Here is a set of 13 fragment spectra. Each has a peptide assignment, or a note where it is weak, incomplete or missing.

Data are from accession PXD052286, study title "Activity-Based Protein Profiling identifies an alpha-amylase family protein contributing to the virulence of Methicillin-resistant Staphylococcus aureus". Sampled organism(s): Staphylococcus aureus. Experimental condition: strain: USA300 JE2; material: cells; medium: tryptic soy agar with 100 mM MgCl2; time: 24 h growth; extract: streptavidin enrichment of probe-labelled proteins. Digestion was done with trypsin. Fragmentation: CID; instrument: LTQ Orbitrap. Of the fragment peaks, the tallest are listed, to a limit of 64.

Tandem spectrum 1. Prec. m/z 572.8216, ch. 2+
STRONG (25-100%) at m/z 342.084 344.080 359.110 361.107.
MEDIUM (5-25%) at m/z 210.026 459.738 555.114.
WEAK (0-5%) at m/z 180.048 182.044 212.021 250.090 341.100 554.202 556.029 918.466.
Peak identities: {"918.466": "y8", "459.738": "y8 2+"}
Likeliest peptide: ILPFDANNIK, possible

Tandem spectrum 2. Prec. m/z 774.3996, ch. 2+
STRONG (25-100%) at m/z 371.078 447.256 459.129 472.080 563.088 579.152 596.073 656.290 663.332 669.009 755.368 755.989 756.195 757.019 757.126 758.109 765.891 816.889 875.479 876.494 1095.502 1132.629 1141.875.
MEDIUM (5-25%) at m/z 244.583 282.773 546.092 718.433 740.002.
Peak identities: {"447.256": "y4", "663.332": "y6", "875.479": "y8", "1132.629": "y11", "656.290": "b7-NH3", "755.368": "b8-NH3", "765.891": "precursor-NH3 2+"}
Likeliest peptide: VNSDGSIVISESNVK, probable
Modified residues: none
Theoretical neutral mass: 1546.7839 Da
Residues the ladder does not order: V1-D4, G5-I7, V8-I9, S10-E11, S12-K15

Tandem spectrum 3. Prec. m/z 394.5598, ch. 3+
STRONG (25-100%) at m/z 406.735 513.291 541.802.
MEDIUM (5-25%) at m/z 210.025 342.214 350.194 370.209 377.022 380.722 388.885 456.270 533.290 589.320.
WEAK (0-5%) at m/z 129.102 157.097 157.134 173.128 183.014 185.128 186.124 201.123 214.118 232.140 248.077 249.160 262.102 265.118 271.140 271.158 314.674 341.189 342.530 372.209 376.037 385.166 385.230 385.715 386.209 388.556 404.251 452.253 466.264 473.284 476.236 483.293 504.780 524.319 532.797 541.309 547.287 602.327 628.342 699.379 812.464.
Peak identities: {"404.251": "y4", "541.309": "y5", "271.158": "y5 2+", "628.342": "y6", "314.674": "y6 2+", "699.379": "y7", "350.194": "y7 2+", "812.464": "y8", "406.735": "y8 2+", "456.270": "y9 2+", "513.291": "y10 2+", "342.530": "y10 3+", "541.802": "y11 2+", "157.097": "b2", "271.140": "b3", "370.209": "b4", "483.293": "b5", "341.189": "y7-H2O 2+", "504.780": "y10-NH3 2+", "532.797": "y11-H2O 2+", "533.290": "y11-NH3 2+", "466.264": "b5-NH3", "129.102": "a2", "342.214": "a4", "388.556": "precursor-H2O 3+", "388.885": "precursor-NH3 3+", "157.134": "internal LA-CO", "173.128": "internal LS-CO", "185.128": "internal LA", "186.124": "internal NV-CO", "201.123": "internal LS", "214.118": "internal NV"}
Likeliest peptide: VGNVLASHGLSK, confident
Modified residues: none
Theoretical neutral mass: 1180.6564 Da
Residues the ladder does not order: G9-K12

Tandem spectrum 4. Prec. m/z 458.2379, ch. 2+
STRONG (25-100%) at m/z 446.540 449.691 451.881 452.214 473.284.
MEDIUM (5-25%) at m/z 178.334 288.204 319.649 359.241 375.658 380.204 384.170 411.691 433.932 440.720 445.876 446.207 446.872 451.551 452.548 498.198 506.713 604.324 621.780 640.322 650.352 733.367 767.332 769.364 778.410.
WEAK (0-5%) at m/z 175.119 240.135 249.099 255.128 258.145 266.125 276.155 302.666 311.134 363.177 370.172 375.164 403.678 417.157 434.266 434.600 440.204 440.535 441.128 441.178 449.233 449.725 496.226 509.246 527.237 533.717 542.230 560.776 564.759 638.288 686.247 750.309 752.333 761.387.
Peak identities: {"276.155": "y2", "650.352": "y5", "778.410": "y6", "266.125": "b2", "527.237": "b4", "640.322": "b5", "769.364": "b6", "258.145": "y2-H2O", "761.387": "y6-NH3", "249.099": "b2-NH3", "752.333": "b6-NH3", "449.233": "precursor-H2O 2+", "449.725": "precursor-NH3 2+"}
Likeliest peptide: HQNFIEK, probable
Modified residues: none
Theoretical neutral mass: 914.4610 Da
Residues the ladder does not order: N3-F4

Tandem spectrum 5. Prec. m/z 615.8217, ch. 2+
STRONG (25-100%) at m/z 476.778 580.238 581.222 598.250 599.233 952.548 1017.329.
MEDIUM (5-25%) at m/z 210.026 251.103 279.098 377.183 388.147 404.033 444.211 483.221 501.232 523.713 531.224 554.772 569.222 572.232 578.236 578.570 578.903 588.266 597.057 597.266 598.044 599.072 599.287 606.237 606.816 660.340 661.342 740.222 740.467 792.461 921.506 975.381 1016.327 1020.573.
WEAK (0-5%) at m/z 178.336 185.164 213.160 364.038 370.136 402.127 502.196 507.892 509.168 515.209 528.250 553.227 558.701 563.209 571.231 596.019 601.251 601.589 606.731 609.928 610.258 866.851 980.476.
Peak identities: {"740.467": "y6", "952.548": "y8", "476.778": "y8 2+", "279.098": "b2", "251.103": "a2", "606.816": "precursor-H2O 2+"}
Likeliest peptide: DYPDPELLIR, possible

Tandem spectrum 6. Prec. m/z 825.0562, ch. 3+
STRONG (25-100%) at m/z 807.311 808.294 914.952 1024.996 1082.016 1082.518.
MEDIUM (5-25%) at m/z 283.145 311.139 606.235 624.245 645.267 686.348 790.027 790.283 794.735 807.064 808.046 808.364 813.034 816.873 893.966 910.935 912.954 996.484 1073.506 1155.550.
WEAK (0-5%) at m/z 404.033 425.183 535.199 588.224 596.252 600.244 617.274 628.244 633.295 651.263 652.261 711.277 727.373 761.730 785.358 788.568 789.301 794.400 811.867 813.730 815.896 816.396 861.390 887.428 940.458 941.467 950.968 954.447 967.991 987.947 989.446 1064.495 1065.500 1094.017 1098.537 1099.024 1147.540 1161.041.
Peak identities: {"727.373": "y6", "914.952": "y15 2+", "996.484": "y16 2+", "1024.996": "y17 2+", "1082.016": "y18 2+", "1155.550": "y19 2+", "311.139": "b2", "425.183": "b3", "645.267": "b5", "1073.506": "y18-NH3 2+", "628.244": "b5-NH3", "283.145": "a2", "617.274": "a5", "1082.518": "y18 2+ iso1"}
Likeliest peptide: YFNGYPLIEEEDIYSQDHLK, probable
Modified residues: none
Theoretical neutral mass: 2472.1485 Da
Residues the ladder does not order: P6-Y14, S15-K20

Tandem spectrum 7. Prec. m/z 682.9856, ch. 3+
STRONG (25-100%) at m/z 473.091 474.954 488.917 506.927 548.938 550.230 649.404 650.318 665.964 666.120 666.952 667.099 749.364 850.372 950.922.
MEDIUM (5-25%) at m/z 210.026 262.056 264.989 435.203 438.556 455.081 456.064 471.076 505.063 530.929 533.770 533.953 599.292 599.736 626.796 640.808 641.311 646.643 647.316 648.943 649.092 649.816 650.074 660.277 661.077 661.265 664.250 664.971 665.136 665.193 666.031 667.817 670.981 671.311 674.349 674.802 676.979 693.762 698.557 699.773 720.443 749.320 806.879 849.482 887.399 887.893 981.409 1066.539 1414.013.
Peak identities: {"435.203": "y3", "550.230": "y4", "749.320": "y6", "850.372": "y7", "981.409": "y8", "599.736": "y10 2+", "699.773": "y12 2+", "649.404": "b6", "720.443": "b7", "849.482": "b8", "1066.539": "b10", "533.770": "b10 2+", "599.292": "b11 2+", "649.816": "b12 2+", "749.364": "b14 2+", "806.879": "b15 2+", "950.922": "b17 2+", "660.277": "y5-H2O", "661.265": "y5-NH3", "640.808": "b12-H2O 2+", "676.979": "precursor-H2O 3+", "641.311": "b12-H2O 2+ iso1", "650.318": "b12 2+ iso1"}
Likeliest peptide: HSIVLVAEGC[Carbamidomethyl]MTAQDC[Carbamidomethyl]QK, confident
Modified residues: carbamidomethylation on C10 and carbamidomethylation on C16
Theoretical neutral mass: 2045.9333 Da
From protein: ATP-dependent 6-phosphofructokinase (pfkA, P65694)
Species: Staphylococcus aureus
Residues the ladder does not order: H1-V6, G9-C10, A13-Q14, C16-Q17

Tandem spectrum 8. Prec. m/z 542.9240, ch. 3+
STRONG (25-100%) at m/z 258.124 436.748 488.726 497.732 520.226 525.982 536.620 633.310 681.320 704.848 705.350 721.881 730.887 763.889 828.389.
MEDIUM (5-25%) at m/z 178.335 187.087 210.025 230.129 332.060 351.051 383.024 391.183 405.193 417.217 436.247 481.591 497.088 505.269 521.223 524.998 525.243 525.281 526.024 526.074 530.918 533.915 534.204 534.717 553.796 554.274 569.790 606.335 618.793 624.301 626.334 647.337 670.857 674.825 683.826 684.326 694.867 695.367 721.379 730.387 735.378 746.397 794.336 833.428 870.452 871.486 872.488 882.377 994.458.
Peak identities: {"391.183": "y3", "520.226": "y4", "633.310": "y5", "746.397": "y6", "833.428": "y7", "417.217": "y7 2+", "683.826": "y12 2+", "794.336": "b7", "994.458": "b9", "674.825": "y12-H2O 2+", "684.326": "y12 2+ iso1"}
Likeliest peptide: M[Oxidation]IPSYGESLIEDEK, probable
Modified residues: oxidation on M1
Theoretical neutral mass: 1625.7495 Da
From protein: Probable malate:quinone oxidoreductase 2 (mqo2, P65424)
Species: Staphylococcus aureus
Residues the ladder does not order: M1-I2, P3-E7, D12-K14

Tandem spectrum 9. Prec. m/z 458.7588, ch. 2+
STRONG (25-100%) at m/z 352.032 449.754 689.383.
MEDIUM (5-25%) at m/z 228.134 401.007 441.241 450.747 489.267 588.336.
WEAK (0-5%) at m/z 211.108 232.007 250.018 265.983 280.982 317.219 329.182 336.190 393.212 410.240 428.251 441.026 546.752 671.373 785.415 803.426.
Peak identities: {"317.219": "y3", "489.267": "y5", "588.336": "y6", "689.383": "y7", "803.426": "y8", "228.134": "b2", "329.182": "b3", "428.251": "b4", "671.373": "y7-H2O", "336.190": "y7-H2O 2+", "785.415": "y8-H2O", "393.212": "y8-H2O 2+", "211.108": "b2-NH3", "410.240": "b4-H2O", "449.754": "precursor-H2O 2+"}
Likeliest peptide: INTVGDAVK, confident
Modified residues: none
Theoretical neutral mass: 915.5025 Da
From protein: Acyl carrier protein (acpP, P0A001)
Species: Staphylococcus aureus
Residues the ladder does not order: G5-D6, A7-K9

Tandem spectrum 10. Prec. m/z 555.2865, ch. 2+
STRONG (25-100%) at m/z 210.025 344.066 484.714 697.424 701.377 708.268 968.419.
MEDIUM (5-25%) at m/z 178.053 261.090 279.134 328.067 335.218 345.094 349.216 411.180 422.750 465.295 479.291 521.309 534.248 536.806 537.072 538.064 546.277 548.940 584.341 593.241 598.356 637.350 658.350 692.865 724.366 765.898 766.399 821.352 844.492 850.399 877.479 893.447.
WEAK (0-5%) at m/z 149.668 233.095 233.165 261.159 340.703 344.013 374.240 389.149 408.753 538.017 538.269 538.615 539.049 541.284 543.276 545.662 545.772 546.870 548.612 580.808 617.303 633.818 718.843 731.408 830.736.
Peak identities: {"261.159": "y2", "374.240": "y3", "521.309": "y4", "877.479": "y7", "233.095": "b2", "546.277": "precursor-H2O 2+"}
Likeliest peptide: MTDQIFLNK, probable
Modified residues: none
Theoretical neutral mass: 1108.5587 Da
Residues the ladder does not order: M1-T2, D3-I5, N8-K9

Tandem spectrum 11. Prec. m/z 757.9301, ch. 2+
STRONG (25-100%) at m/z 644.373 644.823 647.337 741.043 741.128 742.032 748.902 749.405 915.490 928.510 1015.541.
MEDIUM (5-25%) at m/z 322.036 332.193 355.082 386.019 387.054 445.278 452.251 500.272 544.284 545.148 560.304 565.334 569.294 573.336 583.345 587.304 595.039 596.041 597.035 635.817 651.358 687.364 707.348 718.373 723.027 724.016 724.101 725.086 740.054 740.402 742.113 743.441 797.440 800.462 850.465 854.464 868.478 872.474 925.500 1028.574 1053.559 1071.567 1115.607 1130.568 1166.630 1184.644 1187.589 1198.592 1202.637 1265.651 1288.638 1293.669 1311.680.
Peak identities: {"332.193": "y3", "445.278": "y4", "573.336": "y5", "644.373": "y6", "743.441": "y7", "800.462": "y8", "583.345": "b6-H2O", "854.464": "b9-NH3", "925.500": "b10-NH3", "1053.559": "b11-NH3"}
Likeliest peptide: LTVSSLNGVAQINAK, probable
Modified residues: none
Theoretical neutral mass: 1513.8464 Da
Residues the ladder does not order: L1-N7, N13-K15

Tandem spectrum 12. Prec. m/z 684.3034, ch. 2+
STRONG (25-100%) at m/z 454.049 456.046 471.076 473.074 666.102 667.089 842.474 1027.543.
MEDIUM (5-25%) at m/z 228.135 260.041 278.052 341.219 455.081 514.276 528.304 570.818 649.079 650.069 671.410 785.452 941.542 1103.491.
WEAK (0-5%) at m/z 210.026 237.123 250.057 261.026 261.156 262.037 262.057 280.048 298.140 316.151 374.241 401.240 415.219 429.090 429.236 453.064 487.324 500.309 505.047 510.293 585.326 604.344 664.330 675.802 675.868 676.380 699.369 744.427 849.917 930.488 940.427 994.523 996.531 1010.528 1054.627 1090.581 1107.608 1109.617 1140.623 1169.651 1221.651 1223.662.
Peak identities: {"940.427": "y8", "1103.491": "y9", "237.123": "a2", "675.802": "precursor-NH3 2+"}
Likeliest peptide: TYYSDFESDIK, possible

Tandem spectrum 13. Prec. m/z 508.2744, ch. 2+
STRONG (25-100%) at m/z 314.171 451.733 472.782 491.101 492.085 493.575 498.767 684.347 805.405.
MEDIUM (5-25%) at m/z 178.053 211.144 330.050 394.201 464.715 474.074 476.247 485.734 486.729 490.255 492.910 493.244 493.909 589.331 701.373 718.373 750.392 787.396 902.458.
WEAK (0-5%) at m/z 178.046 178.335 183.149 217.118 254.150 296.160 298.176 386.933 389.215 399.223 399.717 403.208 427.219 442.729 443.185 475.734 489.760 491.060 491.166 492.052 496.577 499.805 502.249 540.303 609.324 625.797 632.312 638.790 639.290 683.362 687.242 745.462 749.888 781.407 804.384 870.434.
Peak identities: {"389.215": "y4", "476.247": "y5", "589.331": "y6", "718.373": "y7", "805.405": "y8", "403.208": "y8 2+", "902.458": "y9", "451.733": "y9 2+", "211.144": "b2", "298.176": "b3", "427.219": "b4", "540.303": "b5", "787.396": "y8-H2O", "394.201": "y8-H2O 2+", "442.729": "y9-H2O 2+", "609.324": "b6-H2O", "183.149": "a2", "399.223": "a4"}
Likeliest peptide: LPSEISGGQK, confident
Modified residues: none
Theoretical neutral mass: 1014.5346 Da
Residues the ladder does not order: G7-K10